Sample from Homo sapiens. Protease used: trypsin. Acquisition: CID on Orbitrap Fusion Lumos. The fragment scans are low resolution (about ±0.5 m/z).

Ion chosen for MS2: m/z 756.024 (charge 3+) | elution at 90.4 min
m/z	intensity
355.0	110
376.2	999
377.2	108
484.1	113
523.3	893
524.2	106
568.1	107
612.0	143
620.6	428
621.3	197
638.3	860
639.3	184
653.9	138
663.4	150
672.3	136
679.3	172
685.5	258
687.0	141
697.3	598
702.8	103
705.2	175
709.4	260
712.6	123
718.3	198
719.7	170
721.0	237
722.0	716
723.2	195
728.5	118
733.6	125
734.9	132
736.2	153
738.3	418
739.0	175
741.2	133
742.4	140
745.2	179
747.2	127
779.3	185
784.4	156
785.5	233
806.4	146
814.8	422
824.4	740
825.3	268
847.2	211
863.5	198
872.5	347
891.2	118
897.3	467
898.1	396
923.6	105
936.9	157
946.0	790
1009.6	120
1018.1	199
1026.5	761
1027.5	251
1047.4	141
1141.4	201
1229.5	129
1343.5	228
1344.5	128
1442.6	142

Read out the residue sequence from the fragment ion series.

The precursor sits at m/z 756.024 with charge 3+, so the neutral mass is 2265.050 Da.

y series from the C-terminal end, starting value H2O + H+ (19.018):
y1 376.2: +357.2 = K(+229.16)
y2 523.3: +147.1 = F
y3 638.3: +115.0 = D
y4 709.4: +71.1 = A
y5 824.4: +115.0 = D
y6 923.6: +99.2 = V
From: last y ion; to: whole peptide (MH+); difference: 1342.5 = a stretch that the mass alone does not identify

b series | from N-terminus | start H+ (1.007):
b? 568.1: +567.1 = a stretch that the mass alone does not identify
b? 697.3: +129.2 = E
b? 784.4: +87.1 = S
b? 897.3: +112.9 = L/I
b? 1026.5: +129.2 = E
b? 1141.4: +114.9 = D
b? 1343.5: +202.1 = possibly A + M, or D + S, or T + T (order not shown)
b? 1442.6: +99.1 = V

Result: {567.1}ESLED{202.1}VDADFK[TMT6plex], incomplete where a mass is shown. Any L could be I.

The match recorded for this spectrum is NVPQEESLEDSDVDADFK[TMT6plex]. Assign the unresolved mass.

NVPQE weighs 567.265, for the gap of 567.1.
SD weighs 202.059, for the gap of 202.1.
The peptide's calculated mass is 2265.049 Da.

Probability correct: 99%
Annotated peaks:
376.2: y1
377.2: y1 13C
523.3: y2
524.2: y2 13C
568.1: b5
620.6: y9++
638.3: y3
639.3: y3 13C
663.4: b12-H2O++
672.3: b12++
679.3: b6-H2O
685.5: y10++
697.3: b6
709.4: y4
722.0: b13++
779.3: b14++
784.4: b7
785.5: y12++
814.8: b15++
824.4: y5
825.3: y5 13C
863.5: b16-H2O++
872.5: b16++
897.3: b8
923.6: y6
936.9: b17-H2O++
946.0: b17++
1018.1: y16-H2O++
1026.5: b9
1027.5: b9 13C
1141.4: b10
1343.5: b12
1344.5: b12 13C
1442.6: b13